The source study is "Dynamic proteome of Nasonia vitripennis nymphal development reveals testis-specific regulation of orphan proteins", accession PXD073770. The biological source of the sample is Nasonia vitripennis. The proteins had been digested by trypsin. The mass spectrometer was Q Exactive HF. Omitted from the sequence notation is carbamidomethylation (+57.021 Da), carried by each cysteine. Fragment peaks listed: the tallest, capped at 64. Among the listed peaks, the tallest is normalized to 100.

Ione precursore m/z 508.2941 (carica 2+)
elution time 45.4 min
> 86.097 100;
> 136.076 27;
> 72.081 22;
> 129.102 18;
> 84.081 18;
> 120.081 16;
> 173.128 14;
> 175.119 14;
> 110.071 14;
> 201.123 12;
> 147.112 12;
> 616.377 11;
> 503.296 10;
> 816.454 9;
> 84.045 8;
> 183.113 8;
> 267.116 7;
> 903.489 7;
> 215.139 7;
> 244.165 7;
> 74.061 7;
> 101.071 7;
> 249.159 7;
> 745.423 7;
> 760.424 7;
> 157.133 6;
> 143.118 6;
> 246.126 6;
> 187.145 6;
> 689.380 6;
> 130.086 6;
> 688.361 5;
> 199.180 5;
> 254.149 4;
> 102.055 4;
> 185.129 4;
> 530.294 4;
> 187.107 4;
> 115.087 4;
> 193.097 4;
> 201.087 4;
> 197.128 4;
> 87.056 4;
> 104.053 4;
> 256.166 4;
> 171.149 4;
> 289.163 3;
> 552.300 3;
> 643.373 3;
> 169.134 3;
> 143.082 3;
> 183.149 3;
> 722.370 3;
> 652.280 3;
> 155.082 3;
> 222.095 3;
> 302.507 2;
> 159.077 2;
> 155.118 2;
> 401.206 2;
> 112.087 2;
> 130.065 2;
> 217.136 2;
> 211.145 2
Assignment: AAIADSINIK, probability 90%
Elemental formula: C44H78N12O15
Theoretical neutral mass: 1014.5710 Da
Explained intensity: 35%
Cleavages seen: 4 of 9
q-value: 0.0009
Taxon: Nasonia vitripennis
Marked peaks:
y1 147.112
y6 689.380
y7 760.424
b2 143.082
b3 256.166
y1-H2O 129.102
y1-NH3 130.086
a2 115.087
Imm-K-NH3 84.081
Imm-L/I 86.097
Imm-N 87.056
Looks chimeric with: LSAELSQLR/2 at m/z 508.79, with y1 175.119, b2 201.123, b4 401.206, y4 503.296, y5 616.377, y6 745.423, y7 816.454, y8 903.489